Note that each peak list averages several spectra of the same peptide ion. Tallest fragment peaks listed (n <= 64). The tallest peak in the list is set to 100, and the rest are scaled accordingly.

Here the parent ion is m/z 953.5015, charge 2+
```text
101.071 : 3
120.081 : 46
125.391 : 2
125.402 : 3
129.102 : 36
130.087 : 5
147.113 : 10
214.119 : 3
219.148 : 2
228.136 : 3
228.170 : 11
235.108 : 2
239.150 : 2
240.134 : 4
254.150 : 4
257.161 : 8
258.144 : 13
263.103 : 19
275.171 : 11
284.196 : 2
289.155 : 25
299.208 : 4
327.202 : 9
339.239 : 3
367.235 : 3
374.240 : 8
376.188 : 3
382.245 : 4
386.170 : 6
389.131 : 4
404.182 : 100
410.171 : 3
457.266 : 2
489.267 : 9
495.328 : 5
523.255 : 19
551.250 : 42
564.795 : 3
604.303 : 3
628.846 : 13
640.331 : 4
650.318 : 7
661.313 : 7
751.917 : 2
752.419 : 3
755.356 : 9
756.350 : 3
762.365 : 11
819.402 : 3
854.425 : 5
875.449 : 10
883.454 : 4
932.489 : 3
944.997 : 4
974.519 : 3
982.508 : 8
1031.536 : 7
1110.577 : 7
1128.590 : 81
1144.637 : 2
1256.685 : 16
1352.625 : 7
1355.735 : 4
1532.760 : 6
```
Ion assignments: {"147.113": "y1 +K", "275.171": "y2 +Q", "374.240": "y3 +V", "489.267": "y4 +D", "661.313": "y6 +GD", "762.365": "y7 +T", "974.519": "y9 +VI", "1128.590": "y11 +PG", "564.795": "y11++", "1256.685": "y12 +K", "628.846": "y12++", "751.917": "y14++ +FV", "289.155": "b2 +(+27.99)-IF", "404.182": "b3 +D", "551.250": "b4 +F", "650.318": "b5 +V", "932.489": "b8 +KPG", "1144.637": "b10 +VI", "1532.760": "b14", "129.102": "y1-H2O", "130.087": "y1-NH3", "257.161": "y2-H2O", "258.144": "y2-NH3", "1110.577": "y11-H2O", "386.170": "b3-H2O", "376.188": "a3", "523.255": "a4", "944.997": "precursor-NH3++", "228.136": "internal VQ", "228.170": "internal VK", "235.108": "internal FD-CO", "254.150": "internal PGV", "263.103": "internal FD", "367.235": "internal PGVI", "382.245": "internal VKPG", "389.131": "internal TGDD", "410.171": "internal FDF", "101.071": "immonium Q", "120.081": "immonium F", "752.419": "y14++ 13C"}
Rank 1: (+27.99)-IFDFVKPGVITGDDVQK
Est. probability: 0.99
Modified residues: formylation on the N-terminus
Elemental formula: C88H136N20O27
Explained intensity: 84%
Backbone bonds with an ion: 12 of 16
From protein: Fructose-bisphosphate aldolase class 2 (fbaA, P0AB71)
Residues: 4-20
Protein's organism: Escherichia coli
Order not shown by the fragments: I1-F2, P7-G8, V9-I10, G12-D13

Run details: The material is from Escherichia coli. MS2 fragmentation method: HCD.